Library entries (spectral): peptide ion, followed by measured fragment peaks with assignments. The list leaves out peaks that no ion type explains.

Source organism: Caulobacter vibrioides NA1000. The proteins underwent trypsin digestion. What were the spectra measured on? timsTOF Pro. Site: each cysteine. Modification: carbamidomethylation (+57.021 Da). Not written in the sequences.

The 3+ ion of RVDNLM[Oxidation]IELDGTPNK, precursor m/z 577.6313
[243.131,0.042] = b4²⁺
[358.161,0.040] = int. ELD
[358.209,0.365] = y3
[371.203,0.111] = b3
[441.249,0.050] = y4-H2O
[457.249,0.058] = a4
[459.262,0.088] = y4
[468.221,0.060] = b4-NH3
[485.250,0.492] = b4
[498.268,0.071] = y5-H2O
[516.276,0.238] = y5
[570.335,0.280] = a5
[580.323,0.055] = b5-H2O
[598.332,1.000] = b5
[613.293,0.043] = y6-H2O
[631.308,0.413] = y6
[681.364,0.157] = b6-CH4SO
[726.377,0.072] = y7-H2O
[744.389,0.605] = y7
[745.364,0.721] = b6
[830.455,0.086] = a7
[855.421,0.113] = y8-H2O
[858.447,0.258] = b7
[873.429,0.436] = y8
[923.496,0.110] = b8-CH4SO
[968.511,0.042] = y9-H2O
[986.519,0.299] = y9
Confidence: almost certain